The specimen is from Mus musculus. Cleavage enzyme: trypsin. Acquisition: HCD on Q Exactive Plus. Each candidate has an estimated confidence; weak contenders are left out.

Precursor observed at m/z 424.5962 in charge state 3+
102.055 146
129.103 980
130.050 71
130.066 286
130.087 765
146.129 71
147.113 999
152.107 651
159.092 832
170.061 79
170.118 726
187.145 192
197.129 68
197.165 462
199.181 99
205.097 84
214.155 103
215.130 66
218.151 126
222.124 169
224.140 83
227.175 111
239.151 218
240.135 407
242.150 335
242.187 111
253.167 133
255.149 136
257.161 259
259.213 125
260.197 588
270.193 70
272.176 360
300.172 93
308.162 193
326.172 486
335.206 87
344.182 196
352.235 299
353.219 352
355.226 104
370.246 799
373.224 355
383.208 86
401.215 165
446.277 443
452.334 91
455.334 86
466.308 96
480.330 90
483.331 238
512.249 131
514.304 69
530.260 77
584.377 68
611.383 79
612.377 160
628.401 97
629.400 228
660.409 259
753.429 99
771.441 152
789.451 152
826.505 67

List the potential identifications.
KQLLEK[hydroxyisobutyryl]WLK
Probability: 0.90

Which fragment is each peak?
immonium E at 102.055 | y1-18 at 129.103 | y1-17 at 130.087 | y1 at 147.113 | immonium W at 159.092 | internal-LL-28 at 199.181 | internal-QL-28 at 214.155 | y3-17(2+) at 215.130 | internal-LL at 227.175 | b2-18 at 239.151 | b2-17 at 240.135 | internal-QL at 242.150 | y2-18 at 242.187 | b2 at 257.161 | y2 at 260.197 | internal-WL-28 at 272.176 | internal-WL at 300.172 | internal-EK[hydroxyisobutyryl]-18 at 326.172 | internal-EK[hydroxyisobutyryl] at 344.182 | b3-18 at 352.235 | b3-17 at 353.219 | b3 at 370.246 | y3 at 446.277 | a4 at 455.334 | b4-17 at 466.308 | b4 at 483.331 | internal-EK[hydroxyisobutyryl]W-18 at 512.249 | internal-K[hydroxyisobutyryl]WL at 514.304 | internal-EK[hydroxyisobutyryl]W at 530.260 | a5 at 584.377 | b5 at 612.377 | y4 at 660.409 | y5-18 at 771.441 | y5 at 789.451 | b6 at 826.505